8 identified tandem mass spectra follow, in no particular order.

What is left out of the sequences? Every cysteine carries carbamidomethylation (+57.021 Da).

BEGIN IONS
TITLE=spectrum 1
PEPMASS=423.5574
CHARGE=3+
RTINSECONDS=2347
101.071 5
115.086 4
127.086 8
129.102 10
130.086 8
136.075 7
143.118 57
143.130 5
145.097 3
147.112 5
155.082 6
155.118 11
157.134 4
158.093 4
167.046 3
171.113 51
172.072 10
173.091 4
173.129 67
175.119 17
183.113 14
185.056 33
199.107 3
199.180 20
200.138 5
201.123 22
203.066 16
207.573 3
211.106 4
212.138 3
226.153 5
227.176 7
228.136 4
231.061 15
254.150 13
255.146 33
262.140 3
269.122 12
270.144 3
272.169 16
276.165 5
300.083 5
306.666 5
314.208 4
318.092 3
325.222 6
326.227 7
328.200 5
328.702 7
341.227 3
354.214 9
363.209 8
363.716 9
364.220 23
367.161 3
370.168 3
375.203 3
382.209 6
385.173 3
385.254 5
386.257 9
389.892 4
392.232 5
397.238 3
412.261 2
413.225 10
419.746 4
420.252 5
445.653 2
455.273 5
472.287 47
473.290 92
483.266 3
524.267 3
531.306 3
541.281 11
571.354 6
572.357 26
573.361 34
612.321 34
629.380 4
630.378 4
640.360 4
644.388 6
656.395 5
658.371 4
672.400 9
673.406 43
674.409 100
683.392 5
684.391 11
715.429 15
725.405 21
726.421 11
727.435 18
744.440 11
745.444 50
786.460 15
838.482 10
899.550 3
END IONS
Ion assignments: 101.071 -> imm(Q) | 158.093 -> y1-NH3+ | 175.119 -> y1+ | 203.066 -> a2+ | 231.061 -> b2+ | 262.140 -> y4-H2O++ | 276.165 -> y2+ | 300.083 -> b3-H2O+ | 306.666 -> y5++ | 318.092 -> b3+ | 363.209 -> y6++ | 413.225 -> y3+ | 419.746 -> y7++ | 541.281 -> y4+ | 612.321 -> y5+ | 725.405 -> y6+ | 838.482 -> y7+
Top candidate: DDSILLAQHTR
Confidence: fairly confident
Alternatives: nothing close
Mods: none
Measured neutral mass: 1267.650 Da
Residues the ladder does not order: none

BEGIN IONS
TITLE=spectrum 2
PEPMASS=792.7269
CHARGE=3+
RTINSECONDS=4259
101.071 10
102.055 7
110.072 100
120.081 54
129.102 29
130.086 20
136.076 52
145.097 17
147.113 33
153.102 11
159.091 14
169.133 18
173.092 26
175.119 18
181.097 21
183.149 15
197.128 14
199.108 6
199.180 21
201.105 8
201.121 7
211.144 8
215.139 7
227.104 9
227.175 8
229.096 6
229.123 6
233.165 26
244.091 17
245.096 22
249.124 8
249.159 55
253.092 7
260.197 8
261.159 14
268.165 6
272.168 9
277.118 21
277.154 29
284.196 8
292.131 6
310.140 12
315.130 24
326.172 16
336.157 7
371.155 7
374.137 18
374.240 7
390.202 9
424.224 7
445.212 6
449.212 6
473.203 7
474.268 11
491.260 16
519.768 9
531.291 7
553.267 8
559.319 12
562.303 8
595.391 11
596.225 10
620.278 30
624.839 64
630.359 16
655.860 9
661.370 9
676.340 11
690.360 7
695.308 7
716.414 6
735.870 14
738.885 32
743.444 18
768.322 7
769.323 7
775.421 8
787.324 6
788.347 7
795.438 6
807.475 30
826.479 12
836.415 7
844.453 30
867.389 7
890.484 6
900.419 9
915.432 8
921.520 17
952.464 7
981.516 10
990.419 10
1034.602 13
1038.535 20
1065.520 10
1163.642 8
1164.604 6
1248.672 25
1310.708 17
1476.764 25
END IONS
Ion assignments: 102.055 -> imm(E) | 110.072 -> imm(H) | 175.119 -> y1+ | 181.097 -> y3++ | 229.123 -> y4-NH3++ | 245.096 -> b2+ | 268.165 -> int(PLG) | 310.140 -> b3-CH4SO+ | 315.130 -> int(NEA) | 326.172 -> int(PEV) | 374.137 -> b3+ | 445.212 -> a4+ | 473.203 -> b4+ | 474.268 -> y4+ | 491.260 -> y9++ | 519.768 -> y10++ | 624.839 -> y12++ | 690.360 -> y13++ | 738.885 -> y14++ | 769.323 -> b7-H2O+ | 787.324 -> b7+ | 795.438 -> y15++ | 836.415 -> b8-CH4SO+ | 844.453 -> y8+ | 900.419 -> b8+ | 981.516 -> y9+ | 1038.535 -> y10+ | 1248.672 -> y12+ | 1476.764 -> y14+
Top candidate: M[Oxidation]PEVNEAIPMPLGHGALEIGER
Confidence: confident
Alternatives: nothing close
Mods: oxidation on M1
Measured neutral mass: 2375.159 Da
Residues the ladder does not order: M1-P2, N5-A7, P11-L12, G15-E18, G20-E21

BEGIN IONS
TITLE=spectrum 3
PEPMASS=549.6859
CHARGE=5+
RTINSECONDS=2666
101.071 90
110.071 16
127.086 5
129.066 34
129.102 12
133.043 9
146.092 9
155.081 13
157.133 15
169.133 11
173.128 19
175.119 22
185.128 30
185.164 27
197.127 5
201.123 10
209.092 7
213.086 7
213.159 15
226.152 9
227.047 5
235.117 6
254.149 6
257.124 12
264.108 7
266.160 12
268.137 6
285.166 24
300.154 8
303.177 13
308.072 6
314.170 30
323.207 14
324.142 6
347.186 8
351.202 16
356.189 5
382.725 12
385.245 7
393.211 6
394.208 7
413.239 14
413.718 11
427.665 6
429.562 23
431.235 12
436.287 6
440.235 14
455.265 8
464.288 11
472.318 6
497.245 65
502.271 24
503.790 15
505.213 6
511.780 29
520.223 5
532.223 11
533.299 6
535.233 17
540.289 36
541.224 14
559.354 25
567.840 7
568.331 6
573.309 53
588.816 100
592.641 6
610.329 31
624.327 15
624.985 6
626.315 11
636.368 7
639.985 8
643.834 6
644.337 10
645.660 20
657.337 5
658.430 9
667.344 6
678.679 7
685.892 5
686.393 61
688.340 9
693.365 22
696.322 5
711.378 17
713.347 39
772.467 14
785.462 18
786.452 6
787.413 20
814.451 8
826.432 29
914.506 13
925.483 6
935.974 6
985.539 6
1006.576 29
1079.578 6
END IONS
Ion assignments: 101.071 -> imm(Q) | 110.071 -> imm(H) | 133.043 -> imm(C(cam)) | 175.119 -> y1+ | 268.137 -> b2-NH3+ | 285.166 -> b2+ | 347.186 -> b6-H2O++ | 356.189 -> b6++ | 385.245 -> int(SAII) | 455.265 -> y8++ | 472.318 -> y4+ | 497.245 -> b4+ | 503.790 -> y9++ | 559.354 -> y5+ | 567.840 -> y10++ | 610.329 -> b5+ | 636.368 -> y11++ | 645.660 -> y16+++ | 658.430 -> y6+ | 678.679 -> y17+++ | 693.365 -> b6-H2O+ | 711.378 -> b6+ | 772.467 -> y7+ | 814.451 -> y14++ | 1006.576 -> y9+
Top candidate: RQPDLTVCM[Oxidation]EQVHKPHNVSAIIR
Confidence: confident
Alternatives: nothing close
Mods: oxidation on M9
Measured neutral mass: 2743.393 Da
Residues the ladder does not order: R1-Q2, P3-D4, C8-M9, E10-V12, A20-I22

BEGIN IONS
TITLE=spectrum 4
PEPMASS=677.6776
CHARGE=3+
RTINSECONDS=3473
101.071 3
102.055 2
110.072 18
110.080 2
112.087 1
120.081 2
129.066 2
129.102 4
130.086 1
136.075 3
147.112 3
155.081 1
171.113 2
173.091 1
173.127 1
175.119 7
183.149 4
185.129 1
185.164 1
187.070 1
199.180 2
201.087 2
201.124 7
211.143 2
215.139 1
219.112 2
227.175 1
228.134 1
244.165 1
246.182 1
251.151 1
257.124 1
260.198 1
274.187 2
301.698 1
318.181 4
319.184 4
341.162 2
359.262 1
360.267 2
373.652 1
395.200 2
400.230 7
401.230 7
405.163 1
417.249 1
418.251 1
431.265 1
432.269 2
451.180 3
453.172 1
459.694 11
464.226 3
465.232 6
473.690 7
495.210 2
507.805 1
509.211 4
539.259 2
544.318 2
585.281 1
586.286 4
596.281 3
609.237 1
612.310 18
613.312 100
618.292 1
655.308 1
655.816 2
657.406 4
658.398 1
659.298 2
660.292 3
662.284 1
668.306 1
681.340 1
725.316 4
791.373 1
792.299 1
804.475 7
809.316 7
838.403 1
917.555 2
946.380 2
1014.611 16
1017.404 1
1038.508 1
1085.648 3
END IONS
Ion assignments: 101.071 -> imm(Q) | 102.055 -> imm(E) | 110.072 -> imm(H) | 112.087 -> imm(R-NH3) | 120.081 -> imm(F) | 173.091 -> a2+ | 175.119 -> y1+ | 201.087 -> b2+ | 405.163 -> b7++ | 453.172 -> b4+ | 473.690 -> b8++ | 507.805 -> y8++ | 509.211 -> b9++ | 544.318 -> y4+ | 657.406 -> y5+ | 792.299 -> b7-NH3+ | 804.475 -> y6+ | 809.316 -> b7+ | 917.555 -> y7+ | 946.380 -> b8+ | 1014.611 -> y8+ | 1017.404 -> b9+ | 1085.648 -> y9+
Top candidate: AEDHNNQHAPLFLQQLR
Confidence: confident
Alternatives: nothing close
Mods: none
Measured neutral mass: 2030.011 Da
Residues the ladder does not order: A1-E2, D3-H4, N5-Q7, Q14-L16

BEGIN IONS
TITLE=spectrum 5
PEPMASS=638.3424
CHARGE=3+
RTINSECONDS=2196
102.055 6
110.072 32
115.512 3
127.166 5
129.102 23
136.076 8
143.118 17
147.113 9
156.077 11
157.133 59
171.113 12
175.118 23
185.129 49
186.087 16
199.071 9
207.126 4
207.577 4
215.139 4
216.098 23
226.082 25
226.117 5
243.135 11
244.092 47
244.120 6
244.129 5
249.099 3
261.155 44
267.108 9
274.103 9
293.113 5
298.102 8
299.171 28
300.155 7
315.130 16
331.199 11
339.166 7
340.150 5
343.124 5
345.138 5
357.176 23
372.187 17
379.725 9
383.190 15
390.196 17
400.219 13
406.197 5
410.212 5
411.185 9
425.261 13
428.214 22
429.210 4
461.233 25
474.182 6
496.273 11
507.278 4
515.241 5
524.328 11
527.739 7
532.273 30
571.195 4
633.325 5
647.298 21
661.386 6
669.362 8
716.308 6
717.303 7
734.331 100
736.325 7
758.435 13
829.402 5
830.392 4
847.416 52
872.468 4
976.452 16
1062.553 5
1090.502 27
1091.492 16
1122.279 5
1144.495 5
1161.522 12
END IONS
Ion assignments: 102.055 -> imm(E) | 110.072 -> imm(H) | 136.076 -> imm(Y) | 143.118 -> a2+ | 171.113 -> b2+ | 175.118 -> y1+ | 300.155 -> b3+ | 331.199 -> y5++ | 379.725 -> y6++ | 425.261 -> y3+ | 524.328 -> y4+ | 661.386 -> y5+ | 669.362 -> y11++ | 758.435 -> y6+ | 872.468 -> y7+
Top candidate: GLEYLHEKANPHVIHR
Confidence: confident
Alternatives: nothing close
Mods: none
Measured neutral mass: 1912.005 Da
Residues the ladder does not order: G1-L2, Y4-L5, H6-A9, I14-H15

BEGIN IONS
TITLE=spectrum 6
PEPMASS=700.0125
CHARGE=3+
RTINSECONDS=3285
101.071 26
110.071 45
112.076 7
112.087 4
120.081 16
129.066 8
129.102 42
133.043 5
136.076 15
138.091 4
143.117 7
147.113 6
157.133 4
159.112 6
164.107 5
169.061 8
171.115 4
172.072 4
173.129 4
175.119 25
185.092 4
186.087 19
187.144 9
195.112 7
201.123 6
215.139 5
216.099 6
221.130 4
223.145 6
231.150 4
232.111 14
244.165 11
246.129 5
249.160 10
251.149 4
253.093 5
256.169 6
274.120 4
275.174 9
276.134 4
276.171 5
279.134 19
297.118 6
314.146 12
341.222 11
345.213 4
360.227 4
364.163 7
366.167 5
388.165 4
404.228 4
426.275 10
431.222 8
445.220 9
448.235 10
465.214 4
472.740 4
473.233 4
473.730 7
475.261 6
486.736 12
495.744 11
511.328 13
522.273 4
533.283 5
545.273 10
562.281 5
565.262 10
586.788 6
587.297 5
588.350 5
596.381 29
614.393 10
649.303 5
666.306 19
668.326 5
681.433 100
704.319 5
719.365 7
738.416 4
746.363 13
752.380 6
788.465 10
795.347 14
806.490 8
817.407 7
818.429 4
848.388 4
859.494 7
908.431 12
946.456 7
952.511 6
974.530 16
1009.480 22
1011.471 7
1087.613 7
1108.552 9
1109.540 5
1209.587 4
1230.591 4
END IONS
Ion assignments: 101.071 -> imm(Q) | 110.071 -> imm(H) | 112.087 -> imm(R-NH3) | 120.081 -> imm(F) | 136.076 -> imm(Y) | 175.119 -> y1+ | 276.171 -> b2+ | 404.228 -> b3+ | 445.220 -> b7++ | 486.736 -> b8-H2O++ | 495.744 -> b8++ | 545.273 -> b9++ | 565.262 -> y5+ | 586.788 -> b10-H2O++ | 587.297 -> b10-NH3++ | 666.306 -> y6+ | 752.380 -> b6+ | 795.347 -> y7+ | 908.431 -> y8+ | 1009.480 -> y9+ | 1108.552 -> y10+ | 1209.587 -> y11+
Top candidate: KFQYGQHTVTLETGMMAR
Confidence: confident
Alternatives: nothing close
Mods: none
Measured neutral mass: 2097.016 Da
Residues the ladder does not order: K1-F2, Y4-Q6, G14-A17

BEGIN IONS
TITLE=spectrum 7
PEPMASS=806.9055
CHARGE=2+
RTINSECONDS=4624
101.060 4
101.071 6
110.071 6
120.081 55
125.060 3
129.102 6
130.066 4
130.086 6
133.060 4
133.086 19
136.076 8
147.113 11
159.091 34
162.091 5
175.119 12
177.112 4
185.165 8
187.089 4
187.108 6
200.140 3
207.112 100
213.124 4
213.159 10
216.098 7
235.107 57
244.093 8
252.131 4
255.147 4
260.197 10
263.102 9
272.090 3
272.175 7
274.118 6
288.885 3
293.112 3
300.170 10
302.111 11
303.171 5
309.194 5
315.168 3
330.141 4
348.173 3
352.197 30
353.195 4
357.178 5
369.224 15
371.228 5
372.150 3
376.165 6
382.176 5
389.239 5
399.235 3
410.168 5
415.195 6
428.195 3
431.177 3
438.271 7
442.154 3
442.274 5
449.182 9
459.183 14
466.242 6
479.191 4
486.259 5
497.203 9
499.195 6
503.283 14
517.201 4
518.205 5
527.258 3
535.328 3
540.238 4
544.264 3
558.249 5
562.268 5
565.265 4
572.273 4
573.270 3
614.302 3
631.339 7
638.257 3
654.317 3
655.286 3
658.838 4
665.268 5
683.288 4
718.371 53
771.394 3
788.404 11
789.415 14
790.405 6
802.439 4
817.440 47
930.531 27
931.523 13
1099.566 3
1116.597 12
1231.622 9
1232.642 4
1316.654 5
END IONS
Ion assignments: 101.071 -> imm(Q) | 120.081 -> imm(F) | 129.102 -> y1-H2O+ | 130.086 -> y1-NH3+ | 147.113 -> y1+ | 159.091 -> imm(W) | 185.165 -> int(LV-CO) | 187.108 -> int(VS) | 207.112 -> a2+ | 213.159 -> int(LV) | 216.098 -> int(SQ) | 235.107 -> b2+ | 244.093 -> int(NE) | 260.197 -> y2+ | 263.102 -> int(FD) | 272.175 -> int(WL-CO) | 274.118 -> int(DW-CO) | 300.170 -> int(WL) | 302.111 -> int(DW) | 315.168 -> int(VSQ) | 330.141 -> int(SQN) | 357.178 -> int(NEL) | 371.228 -> y3-H2O+ | 372.150 -> int(QNE) | 382.176 -> b3+ | 389.239 -> y3+ | 410.168 -> int(FFD) | 415.195 -> int(DWL) | 449.182 -> int(FDW) | 459.183 -> int(SQNE) | 479.191 -> b4-H2O+ | 486.259 -> y4-NH3+ | 497.203 -> b4+ | 503.283 -> y4+ | 562.268 -> int(FDWL) | 631.339 -> y5+ | 655.286 -> a5+ | 665.268 -> b5-H2O+ | 683.288 -> b5+ | 718.371 -> y6+ | 817.440 -> y7+ | 930.531 -> y8+ | 1099.566 -> y9-NH3+ | 1116.597 -> y9+ | 1231.622 -> y10+
Top candidate: SFFDWLVSQNELK
Confidence: confident
Alternatives: nothing close
Mods: none
Measured neutral mass: 1611.796 Da
Residues the ladder does not order: S1-F2

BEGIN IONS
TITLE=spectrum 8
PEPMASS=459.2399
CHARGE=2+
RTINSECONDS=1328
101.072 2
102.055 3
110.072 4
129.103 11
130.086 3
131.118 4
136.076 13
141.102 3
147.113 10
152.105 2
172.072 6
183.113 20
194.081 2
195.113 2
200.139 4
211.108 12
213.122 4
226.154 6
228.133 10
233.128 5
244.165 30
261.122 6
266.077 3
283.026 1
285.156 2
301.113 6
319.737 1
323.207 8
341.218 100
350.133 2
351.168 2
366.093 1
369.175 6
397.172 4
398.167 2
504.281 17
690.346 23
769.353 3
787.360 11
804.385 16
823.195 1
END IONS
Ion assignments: 102.055 -> imm(E) | 129.103 -> y1-H2O+ | 130.086 -> y1-NH3+ | 136.076 -> imm(Y) | 147.113 -> y1+ | 172.072 -> int(NG) | 195.113 -> int(PP) | 200.139 -> a2+ | 211.108 -> b2-NH3+ | 226.154 -> y2-H2O+ | 228.133 -> b2+ | 233.128 -> int(YP-CO) | 244.165 -> y2+ | 261.122 -> int(YP) | 285.156 -> b3+ | 301.113 -> int(NGE) | 323.207 -> y3-H2O+ | 341.218 -> y3+ | 350.133 -> int(GEY) | 397.172 -> b4-NH3+ | 504.281 -> y4+ | 690.346 -> y6+ | 787.360 -> y7-NH3+ | 804.385 -> y7+
Top candidate: LNGEYPPK
Confidence: confident
Alternatives: nothing close
Mods: none
Measured neutral mass: 916.465 Da
Residues the ladder does not order: none

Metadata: Proteolysis: trypsin. Setup: Q Exactive HF, HCD.